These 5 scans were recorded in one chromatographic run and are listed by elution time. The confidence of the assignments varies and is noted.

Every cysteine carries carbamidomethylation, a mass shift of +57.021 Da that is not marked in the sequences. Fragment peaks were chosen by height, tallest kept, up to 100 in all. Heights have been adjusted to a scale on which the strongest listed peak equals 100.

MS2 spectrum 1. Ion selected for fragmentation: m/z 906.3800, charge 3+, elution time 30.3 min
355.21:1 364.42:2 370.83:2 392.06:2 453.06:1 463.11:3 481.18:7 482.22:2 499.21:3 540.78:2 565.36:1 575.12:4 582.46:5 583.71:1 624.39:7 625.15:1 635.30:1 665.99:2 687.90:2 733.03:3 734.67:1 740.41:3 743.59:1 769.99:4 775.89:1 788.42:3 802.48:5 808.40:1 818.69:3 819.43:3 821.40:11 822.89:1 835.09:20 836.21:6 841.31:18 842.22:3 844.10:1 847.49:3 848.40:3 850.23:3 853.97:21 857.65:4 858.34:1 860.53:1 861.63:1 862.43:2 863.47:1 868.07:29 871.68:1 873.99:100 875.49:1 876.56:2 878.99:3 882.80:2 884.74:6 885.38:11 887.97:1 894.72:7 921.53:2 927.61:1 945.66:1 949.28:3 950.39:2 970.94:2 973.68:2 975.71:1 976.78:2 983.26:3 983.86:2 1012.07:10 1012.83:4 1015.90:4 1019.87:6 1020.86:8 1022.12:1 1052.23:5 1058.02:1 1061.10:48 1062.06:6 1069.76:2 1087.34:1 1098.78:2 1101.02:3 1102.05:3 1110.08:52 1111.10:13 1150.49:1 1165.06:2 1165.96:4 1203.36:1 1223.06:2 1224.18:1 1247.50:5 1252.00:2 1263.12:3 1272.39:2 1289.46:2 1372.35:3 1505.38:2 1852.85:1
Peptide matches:
1. ASGPGEPGPQAPSRT[Phospho]PS[Phospho]PHS[Phospho]PNPVR: 0.80
2. ASGPGEPGPQAPS[Phospho]RTPS[Phospho]PHS[Phospho]PNPVR: 0.10
Taxon: Mus musculus
Peak assignments, assuming the first: 481.18 is b6-H2O; 482.22 is b6-H2O 13C; 499.21 is b6; 582.46 is y5; 665.99 is y11-H3PO4++; 788.42 is y7-H3PO4; 818.69 is b17-H3PO4++; 821.40 is y23-H3PO4+++; 835.09 is y22+++; 853.97 is y23+++; 868.07 is b17++; 873.99 is precursor-H3PO4+++; 884.74 is y14++; 949.28 is b11; 950.39 is b11 13C; 983.26 is y8; 1019.87 is b20-H3PO4++; 1061.10 is y19-H3PO4++ or y18++; 1101.02 is y19-H2O++; 1110.08 is y19++; 1223.06 is b24-H3PO4++; 1247.50 is y10; 1263.12 is b24-H2O++; 1289.46 is b14

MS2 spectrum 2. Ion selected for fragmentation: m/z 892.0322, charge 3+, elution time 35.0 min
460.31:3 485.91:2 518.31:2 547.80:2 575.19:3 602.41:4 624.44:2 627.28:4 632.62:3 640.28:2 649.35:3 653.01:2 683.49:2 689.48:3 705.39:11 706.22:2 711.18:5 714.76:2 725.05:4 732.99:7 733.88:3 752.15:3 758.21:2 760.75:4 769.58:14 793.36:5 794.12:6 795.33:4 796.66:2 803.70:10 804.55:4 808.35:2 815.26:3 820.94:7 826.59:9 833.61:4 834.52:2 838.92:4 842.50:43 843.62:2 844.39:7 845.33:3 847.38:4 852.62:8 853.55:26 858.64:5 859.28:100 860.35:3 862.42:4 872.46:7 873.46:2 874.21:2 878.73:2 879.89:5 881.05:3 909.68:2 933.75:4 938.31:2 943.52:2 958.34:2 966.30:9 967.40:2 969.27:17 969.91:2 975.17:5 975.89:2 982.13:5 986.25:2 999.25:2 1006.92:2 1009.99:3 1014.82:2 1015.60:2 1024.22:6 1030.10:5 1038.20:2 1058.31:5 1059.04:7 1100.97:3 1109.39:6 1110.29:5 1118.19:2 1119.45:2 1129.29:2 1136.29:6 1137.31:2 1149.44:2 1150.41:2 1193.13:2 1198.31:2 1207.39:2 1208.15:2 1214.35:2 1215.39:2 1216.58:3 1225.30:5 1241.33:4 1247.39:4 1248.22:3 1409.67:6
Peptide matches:
1. MQSAGHVPSASGDAIQS[Phospho]PGGMS[Phospho]PTSR picked at isotope +1: 0.90
PTMs: phosphorylation on S17 and phosphorylation on S22 | Monoisotopic mass: 2672.0761 Da | Bonds covered: 7 of 25 | Taxon: Mus musculus | Residues the ladder does not order: M1-V7, S9-A10, S11-I15, P18-G19, G20-R26
Peak assignments: 705.39 is b15++; 711.18 is b7; 769.58 is b16++; 803.70 is b17-H3PO4++; 808.35 is b8; 815.26 is y7; 859.28 is precursor-H3PO4+++; 966.30 is b10; 967.40 is b10 13C; 969.27 is y9; 1058.31 is b22-H3PO4++; 1136.29 is y10; 1137.31 is y10 13C

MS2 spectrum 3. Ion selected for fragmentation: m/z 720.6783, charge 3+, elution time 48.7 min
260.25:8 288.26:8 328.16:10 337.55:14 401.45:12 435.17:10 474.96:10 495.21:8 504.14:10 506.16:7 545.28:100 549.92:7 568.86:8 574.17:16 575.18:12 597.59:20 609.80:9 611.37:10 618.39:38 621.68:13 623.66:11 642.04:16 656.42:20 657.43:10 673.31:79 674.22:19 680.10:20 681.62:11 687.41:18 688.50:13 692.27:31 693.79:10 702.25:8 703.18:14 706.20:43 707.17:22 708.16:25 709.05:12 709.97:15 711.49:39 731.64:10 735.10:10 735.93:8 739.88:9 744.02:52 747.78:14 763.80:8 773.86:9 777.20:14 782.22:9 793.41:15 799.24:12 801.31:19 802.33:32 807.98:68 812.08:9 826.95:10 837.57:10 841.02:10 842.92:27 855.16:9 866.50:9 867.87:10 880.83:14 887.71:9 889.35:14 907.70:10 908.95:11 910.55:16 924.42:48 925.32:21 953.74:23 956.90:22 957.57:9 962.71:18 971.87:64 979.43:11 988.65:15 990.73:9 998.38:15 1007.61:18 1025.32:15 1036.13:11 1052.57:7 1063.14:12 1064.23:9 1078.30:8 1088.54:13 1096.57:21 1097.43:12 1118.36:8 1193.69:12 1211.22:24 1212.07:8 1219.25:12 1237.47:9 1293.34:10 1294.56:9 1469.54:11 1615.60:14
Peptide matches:
1. ALYQTEAFTADFQQ[Deamidated]PTEAK: 0.70
2. ALYQTEAFTADFQ[Deamidated]QPTEAK: 0.25
Taxon: Mus musculus
Peak assignments, assuming the first: 545.28 is y5; 618.39 is y11++; 680.10 is b12++; 692.27 is y12++; 706.20 is b6; 707.17 is b6 13C; 744.02 is b13++; 777.20 is b7; 802.33 is y7; 807.98 is b14++; 842.92 is y15++; 907.70 is b16++; 924.42 is b8; 925.32 is b8 13C; 971.87 is b17++; 988.65 is y17++; 1007.61 is b18++; 1025.32 is b9; 1078.30 is b10-H2O; 1096.57 is b10; 1097.43 is b10 13C; 1118.36 is y10-NH3; 1615.60 is b14

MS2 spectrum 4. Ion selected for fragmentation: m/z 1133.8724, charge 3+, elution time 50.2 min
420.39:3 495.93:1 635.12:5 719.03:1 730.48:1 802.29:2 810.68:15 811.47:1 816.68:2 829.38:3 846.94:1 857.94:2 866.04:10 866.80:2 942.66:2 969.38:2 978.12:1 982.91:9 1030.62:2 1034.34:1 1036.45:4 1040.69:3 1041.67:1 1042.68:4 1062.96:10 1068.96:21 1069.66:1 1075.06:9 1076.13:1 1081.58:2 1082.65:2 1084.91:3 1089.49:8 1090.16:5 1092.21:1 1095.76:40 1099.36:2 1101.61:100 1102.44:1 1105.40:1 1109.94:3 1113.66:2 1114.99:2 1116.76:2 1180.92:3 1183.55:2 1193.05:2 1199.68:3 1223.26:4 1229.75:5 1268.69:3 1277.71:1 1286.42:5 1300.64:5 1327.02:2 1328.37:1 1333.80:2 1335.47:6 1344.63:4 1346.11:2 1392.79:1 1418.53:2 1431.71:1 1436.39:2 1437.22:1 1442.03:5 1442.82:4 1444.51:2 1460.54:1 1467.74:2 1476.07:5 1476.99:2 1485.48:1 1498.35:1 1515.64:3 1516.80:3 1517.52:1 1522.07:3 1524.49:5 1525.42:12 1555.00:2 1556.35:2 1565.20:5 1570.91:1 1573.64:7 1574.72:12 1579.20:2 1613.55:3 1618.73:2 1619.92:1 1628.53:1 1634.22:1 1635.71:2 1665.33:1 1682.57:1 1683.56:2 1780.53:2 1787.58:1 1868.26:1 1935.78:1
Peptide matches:
1. RPPS[Phospho]PDVIVLS[Phospho]DSEQPSS[Phospho]PRVNGLTTVALK: 0.55
2. RPPS[Phospho]PDVIVLSDS[Phospho]EQPSS[Phospho]PRVNGLTTVALK: 0.30
3. RPPS[Phospho]PDVIVLS[Phospho]DSEQPS[Phospho]SPRVNGLTTVALK: 0.05
Taxon: Mus musculus
Peak assignments, assuming the first: 420.39 is b4-H3PO4; 635.12 is y12++; 810.68 is y15++; 829.38 is b7; 982.91 is b17++ or y18++; 1101.61 is precursor-H3PO4+++; 1180.92 is y22-H3PO4++; 1229.75 is y22++; 1268.69 is y12; 1286.42 is y23++; 1442.03 is y26++; 1476.07 is y27-H3PO4++; 1525.42 is y27++

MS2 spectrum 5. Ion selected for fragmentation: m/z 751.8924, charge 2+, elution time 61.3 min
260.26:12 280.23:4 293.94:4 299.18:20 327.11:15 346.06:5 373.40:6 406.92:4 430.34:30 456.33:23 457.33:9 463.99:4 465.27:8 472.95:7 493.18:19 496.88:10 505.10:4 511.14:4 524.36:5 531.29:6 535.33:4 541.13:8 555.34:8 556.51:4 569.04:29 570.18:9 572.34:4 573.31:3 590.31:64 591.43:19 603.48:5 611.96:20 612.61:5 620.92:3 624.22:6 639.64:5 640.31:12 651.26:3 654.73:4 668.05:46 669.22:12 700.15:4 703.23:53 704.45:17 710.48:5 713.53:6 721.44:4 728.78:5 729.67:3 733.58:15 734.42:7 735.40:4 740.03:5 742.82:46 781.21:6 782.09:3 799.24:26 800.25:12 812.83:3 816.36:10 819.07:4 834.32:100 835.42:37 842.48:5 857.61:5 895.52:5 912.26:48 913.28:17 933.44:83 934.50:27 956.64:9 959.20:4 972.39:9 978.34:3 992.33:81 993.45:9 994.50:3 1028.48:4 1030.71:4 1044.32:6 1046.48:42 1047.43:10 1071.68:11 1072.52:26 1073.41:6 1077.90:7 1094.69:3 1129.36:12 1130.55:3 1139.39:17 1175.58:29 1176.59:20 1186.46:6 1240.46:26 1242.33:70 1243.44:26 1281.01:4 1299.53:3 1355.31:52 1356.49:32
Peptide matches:
1. YYEIVMLCGLLK picked at isotope +1: 0.99
PTMs: only the fixed ones | Monoisotopic mass: 1500.7720 Da | Bonds covered: 10 of 11 | Taxon: Mus musculus | Residues the ladder does not order: none
Peak assignments: 260.26 is y2; 299.18 is a2; 327.11 is b2; 430.34 is y4; 541.13 is a4; 569.04 is b4; 570.18 is b4 13C; 590.31 is y5; 591.43 is y5 13C; 640.31 is a5; 668.05 is b5; 669.22 is b5 13C; 703.23 is y6; 781.21 is b6-H2O; 782.09 is b6-H2O 13C; 799.24 is b6; 800.25 is b6 13C; 834.32 is y7; 835.42 is y7 13C; 912.26 is b7; 913.28 is b7 13C; 933.44 is y8; 934.50 is y8 13C; 1028.48 is y9-H2O; 1046.48 is y9; 1047.43 is y9 13C; 1072.52 is b8; 1073.41 is b8 13C; 1129.36 is b9; 1130.55 is b9 13C; 1175.58 is y10; 1176.59 is y10 13C; 1242.33 is b10; 1243.44 is b10 13C; 1355.31 is b11; 1356.49 is b11 13C

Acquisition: Derived from Mus musculus. Sample conditions: run type: fraction series; material: testis; extract: phosphopeptides, SCX-IMAC enrichment; fraction: 6. Protein cleavage by trypsin. Acquired on LTQ Orbitrap with CID. Expect fragment mass errors of up to 0.5 m/z.